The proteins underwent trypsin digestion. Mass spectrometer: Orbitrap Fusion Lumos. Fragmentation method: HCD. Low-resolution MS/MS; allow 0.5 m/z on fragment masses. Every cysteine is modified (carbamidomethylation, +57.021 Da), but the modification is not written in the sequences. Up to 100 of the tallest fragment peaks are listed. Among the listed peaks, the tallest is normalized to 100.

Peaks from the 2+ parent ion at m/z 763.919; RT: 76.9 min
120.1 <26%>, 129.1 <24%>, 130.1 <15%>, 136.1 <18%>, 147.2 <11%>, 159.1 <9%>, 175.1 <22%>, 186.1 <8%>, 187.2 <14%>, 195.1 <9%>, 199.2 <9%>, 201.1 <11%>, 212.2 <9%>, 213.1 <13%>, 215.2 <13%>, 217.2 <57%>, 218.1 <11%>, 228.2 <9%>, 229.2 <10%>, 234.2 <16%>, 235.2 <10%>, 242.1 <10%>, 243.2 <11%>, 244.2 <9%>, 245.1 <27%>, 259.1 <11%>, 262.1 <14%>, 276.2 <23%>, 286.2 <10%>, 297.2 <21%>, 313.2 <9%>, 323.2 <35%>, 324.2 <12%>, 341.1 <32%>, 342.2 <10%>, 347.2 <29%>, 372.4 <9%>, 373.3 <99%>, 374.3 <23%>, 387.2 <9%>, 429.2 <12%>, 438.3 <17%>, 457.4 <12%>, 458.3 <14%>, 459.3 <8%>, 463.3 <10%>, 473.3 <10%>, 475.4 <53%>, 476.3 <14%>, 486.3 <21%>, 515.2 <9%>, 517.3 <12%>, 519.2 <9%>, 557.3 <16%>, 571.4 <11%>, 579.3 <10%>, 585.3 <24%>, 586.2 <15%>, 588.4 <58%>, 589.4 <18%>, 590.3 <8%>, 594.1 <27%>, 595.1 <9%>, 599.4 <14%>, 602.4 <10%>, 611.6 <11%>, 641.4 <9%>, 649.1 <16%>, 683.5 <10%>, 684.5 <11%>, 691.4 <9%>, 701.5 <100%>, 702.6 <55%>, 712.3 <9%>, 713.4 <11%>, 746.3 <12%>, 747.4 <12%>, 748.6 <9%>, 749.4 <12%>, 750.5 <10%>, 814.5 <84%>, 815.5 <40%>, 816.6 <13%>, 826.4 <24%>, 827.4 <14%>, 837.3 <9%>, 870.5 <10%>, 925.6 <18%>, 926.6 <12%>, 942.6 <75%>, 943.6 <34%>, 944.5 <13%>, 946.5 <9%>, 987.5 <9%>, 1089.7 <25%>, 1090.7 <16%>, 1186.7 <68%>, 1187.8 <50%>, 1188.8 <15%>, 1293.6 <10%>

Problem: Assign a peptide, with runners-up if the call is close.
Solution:
1) [Gln->pyro-Glu]-QTQPFQILIQATR - firm

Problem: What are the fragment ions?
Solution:
- y1+, 175.1
- y2+, 276.2
- y3+, 347.2
- y4+, 475.4
- y5+, 588.4
- y6+, 701.5
- y7+, 814.5
- y8+, 942.6
- y9+, 1089.7
- y10+, 1186.7
- y10++, 594.1
- b2+, 213.1
- b3+, 341.1
- b4+, 438.3
- b5+, 585.3
- b6+, 713.4
- b7+, 826.4
- y4-NH3+, 458.3
- y5-NH3+, 571.4
- y8-NH3+, 925.6
- b2-H2O+, 195.1
- b3-H2O+, 323.2
- a3+, 313.2
- a5+, 557.3
- imm(F), 120.1
- y4+ 13C, 476.3
- y5+ 13C, 589.4
- y6+ 13C, 702.6
- y7+ 13C, 815.5
- b7+ 13C, 827.4
- y8-NH3+ 13C, 926.6
- y8+ 13C, 943.6
- y9+ 13C, 1090.7
- y10+ 13C, 1187.8

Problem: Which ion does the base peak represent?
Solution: m/z 701.5 is identified as y6+, representing the last 6 residues (LIQATR), charge 1+.

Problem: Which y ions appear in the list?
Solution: y1, y2, y3, y4, y5, y6, y7, y8, y9 and y10.

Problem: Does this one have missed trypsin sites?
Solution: The peptide contains none.

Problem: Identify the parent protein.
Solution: MAM and LDL-receptor class A domain-containing protein 1-like (A0A913XHN7), residues 4310 to 4322.